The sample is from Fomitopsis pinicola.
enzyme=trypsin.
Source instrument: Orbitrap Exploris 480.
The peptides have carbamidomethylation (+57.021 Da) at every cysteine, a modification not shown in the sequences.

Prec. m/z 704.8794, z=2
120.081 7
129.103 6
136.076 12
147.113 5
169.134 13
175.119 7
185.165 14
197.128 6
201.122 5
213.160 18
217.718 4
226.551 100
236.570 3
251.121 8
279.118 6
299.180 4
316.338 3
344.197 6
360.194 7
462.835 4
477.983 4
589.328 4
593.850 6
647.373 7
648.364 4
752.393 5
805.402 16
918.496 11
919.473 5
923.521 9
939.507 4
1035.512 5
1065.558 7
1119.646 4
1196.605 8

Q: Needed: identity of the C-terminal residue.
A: Lysine, i.e. K.

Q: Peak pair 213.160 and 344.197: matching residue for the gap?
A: With a residue mass of 131.040, methionine (M) matches the gap of 131.037.

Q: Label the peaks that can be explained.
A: 147.113 y1+ | 589.328 y5+ | 805.402 y7+ | 918.496 y8+ | 1065.558 y9+ | 1196.605 y10+ | 213.160 b2+ | 344.197 b3+ | 1035.512 b9+ | 129.103 y1-H2O+ | 185.165 a2+ | 120.081 Imm-F

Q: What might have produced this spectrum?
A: LVMFLTDSQNIK
P(correct): 99%

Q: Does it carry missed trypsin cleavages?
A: Missed sites: 0.

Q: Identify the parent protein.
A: Lysine--tRNA ligase (DAEQUDRAFT_679844, A0A165KXT1, Daedalea quercina), residues 548 to 559; number of other genes with the same peptide: 1.